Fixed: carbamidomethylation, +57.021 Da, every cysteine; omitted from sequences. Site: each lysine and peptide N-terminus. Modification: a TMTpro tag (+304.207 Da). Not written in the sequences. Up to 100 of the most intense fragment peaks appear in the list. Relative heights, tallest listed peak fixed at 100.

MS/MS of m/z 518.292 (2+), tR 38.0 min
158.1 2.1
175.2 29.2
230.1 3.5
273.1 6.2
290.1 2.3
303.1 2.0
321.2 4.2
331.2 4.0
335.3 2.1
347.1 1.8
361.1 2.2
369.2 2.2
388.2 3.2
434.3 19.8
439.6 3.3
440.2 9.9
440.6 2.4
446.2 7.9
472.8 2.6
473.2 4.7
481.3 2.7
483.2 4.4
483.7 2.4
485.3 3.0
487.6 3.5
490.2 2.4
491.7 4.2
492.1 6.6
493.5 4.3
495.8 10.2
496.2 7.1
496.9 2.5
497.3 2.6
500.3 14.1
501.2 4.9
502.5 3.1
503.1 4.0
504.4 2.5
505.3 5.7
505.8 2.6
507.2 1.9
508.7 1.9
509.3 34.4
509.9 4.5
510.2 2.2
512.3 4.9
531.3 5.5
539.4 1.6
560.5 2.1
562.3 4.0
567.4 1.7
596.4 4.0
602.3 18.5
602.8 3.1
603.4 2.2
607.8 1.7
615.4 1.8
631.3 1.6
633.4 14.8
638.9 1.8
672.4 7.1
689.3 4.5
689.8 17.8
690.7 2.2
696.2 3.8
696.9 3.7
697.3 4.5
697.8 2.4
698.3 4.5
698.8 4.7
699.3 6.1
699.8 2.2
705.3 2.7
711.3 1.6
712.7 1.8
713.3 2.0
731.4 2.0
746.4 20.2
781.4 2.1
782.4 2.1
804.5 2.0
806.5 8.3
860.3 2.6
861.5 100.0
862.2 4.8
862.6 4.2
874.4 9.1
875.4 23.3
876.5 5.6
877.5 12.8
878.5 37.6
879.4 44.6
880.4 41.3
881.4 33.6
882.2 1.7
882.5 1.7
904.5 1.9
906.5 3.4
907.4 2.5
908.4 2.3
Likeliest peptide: EAGALDR
Est. probability: 98%
Lower-ranked matches: nothing close
Modifications: only the fixed ones
Elemental formula: C37[13C]7H75N11[15N]2O15
Calculated monoisotopic mass: 1034.5681 Da
Bonds covered: 6 of 6
Protein: Mycothiol-dependent maleylpyruvate isomerase metal-binding domain-containing protein (KY5_6860, A0A291QJY3)
Measured neutral mass: 1034.569 Da
What each peak is: {"y1": 175.2, "y2": 290.1, "y5": 531.3, "y6": 602.3, "b1": 434.3, "b2": 505.3, "b3": 562.3, "b4": 633.4, "b5": 746.4, "b6": 861.5, "y1-NH3": 158.1, "y2-NH3": 273.1, "b4-H2O": 615.4, "parent-H2O^2+": 509.3}

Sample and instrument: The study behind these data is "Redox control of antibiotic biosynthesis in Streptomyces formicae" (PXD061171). The material is from Streptomyces formicae. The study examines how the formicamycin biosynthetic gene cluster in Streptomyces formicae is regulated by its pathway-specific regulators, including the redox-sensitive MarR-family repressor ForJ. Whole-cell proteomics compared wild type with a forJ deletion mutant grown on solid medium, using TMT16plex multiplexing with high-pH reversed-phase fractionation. Recorded for this sample: material: whole-cell biomass; medium: SFM agar; time: 5 days growth. Proteins were proteolysed with trypsin. Setup: Orbitrap Eclipse, CID. Low-resolution MS/MS; allow 0.5 m/z on fragment masses.